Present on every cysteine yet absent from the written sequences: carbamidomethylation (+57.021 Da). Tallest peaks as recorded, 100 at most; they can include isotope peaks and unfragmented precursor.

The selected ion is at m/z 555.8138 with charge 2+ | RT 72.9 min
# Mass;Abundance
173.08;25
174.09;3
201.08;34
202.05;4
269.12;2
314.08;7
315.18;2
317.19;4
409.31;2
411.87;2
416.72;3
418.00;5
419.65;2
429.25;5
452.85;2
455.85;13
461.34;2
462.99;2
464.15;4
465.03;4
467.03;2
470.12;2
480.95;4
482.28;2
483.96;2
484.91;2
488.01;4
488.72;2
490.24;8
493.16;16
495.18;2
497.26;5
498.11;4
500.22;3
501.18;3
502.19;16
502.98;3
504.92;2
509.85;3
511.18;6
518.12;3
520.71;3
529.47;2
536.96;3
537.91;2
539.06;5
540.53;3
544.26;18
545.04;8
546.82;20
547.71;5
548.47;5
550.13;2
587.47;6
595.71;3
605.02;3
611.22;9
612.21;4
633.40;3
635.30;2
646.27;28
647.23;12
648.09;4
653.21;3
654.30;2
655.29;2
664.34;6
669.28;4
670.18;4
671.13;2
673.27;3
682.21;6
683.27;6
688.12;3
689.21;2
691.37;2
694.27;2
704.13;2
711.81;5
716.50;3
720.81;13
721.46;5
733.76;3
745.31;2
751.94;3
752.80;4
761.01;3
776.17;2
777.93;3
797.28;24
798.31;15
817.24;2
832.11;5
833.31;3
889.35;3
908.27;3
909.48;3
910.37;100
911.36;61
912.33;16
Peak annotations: a2 = 173.08, b2 = 201.08, b3 = 314.08, y3 = 317.19, y8^2 = 455.85, y4 = 464.15, b5 = 500.22, parent-H2O^2 = 546.82, y5 = 611.22, y5 iso1 = 612.21, b6 = 647.23, b6 iso1 = 648.09, y6 = 682.21, y7 = 797.28, y7 iso1 = 798.31, b8-H2O = 889.35, y8 = 910.37, y8 iso1 = 911.36
Candidate: TVLDAFFLGK, probability 0.99
Modifications: none
Chemical formula: C54H83N11O14
Share of listed intensity explained: 49%
Order not shown by the fragments: T1-V2, L8-K10

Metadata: Proteolytic enzyme: trypsin. Peptides were fragmented with CID. Fragment masses are of low resolution, good to about 0.5 m/z.